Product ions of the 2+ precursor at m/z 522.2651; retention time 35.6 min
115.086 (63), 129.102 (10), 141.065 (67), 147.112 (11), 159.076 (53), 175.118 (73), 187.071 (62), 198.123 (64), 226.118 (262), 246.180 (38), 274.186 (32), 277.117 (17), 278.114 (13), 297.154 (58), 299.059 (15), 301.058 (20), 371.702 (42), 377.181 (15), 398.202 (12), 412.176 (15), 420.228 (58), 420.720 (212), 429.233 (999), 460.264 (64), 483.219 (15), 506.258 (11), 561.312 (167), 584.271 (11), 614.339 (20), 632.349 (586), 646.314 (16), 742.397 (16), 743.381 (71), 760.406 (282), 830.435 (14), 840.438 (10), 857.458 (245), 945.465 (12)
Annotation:
| m/z | ion |
|---|---|
| 175.12 | y1 |
| 274.19 | y2 |
| 460.26 | y3 |
| 561.31 | y4 |
| 632.35 | y5 |
| 760.41 | y6 |
| 857.46 | y7 |
| 429.23 | y7^2 |
| 187.07 | b2 |
| 412.18 | b4 |
| 483.22 | b5 |
| 614.34 | y5-18 |
| 742.40 | y6-18 |
| 743.38 | y6-17 |
| 371.70 | y6-18^2 |
| 840.44 | y7-17 |
| 420.23 | y7-18^2 |
| 420.72 | y7-17^2 |
| 159.08 | a2 |
| 198.12 | internal PQ-28 |
| 226.12 | internal PQ |
| 297.15 | internal PQA |
| 398.20 | internal PQAT |
Peptide call: ADPQATWVR (confidence 99%)
Mods: none
Molecular formula: C46H70N14O14
Theoretical neutral mass: 1042.5196 Da
Mass error: -3.8 ppm
Bonds covered: 7 of 8

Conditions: Sampled organism(s): Homo sapiens. The experiment used HCD for fragmentation.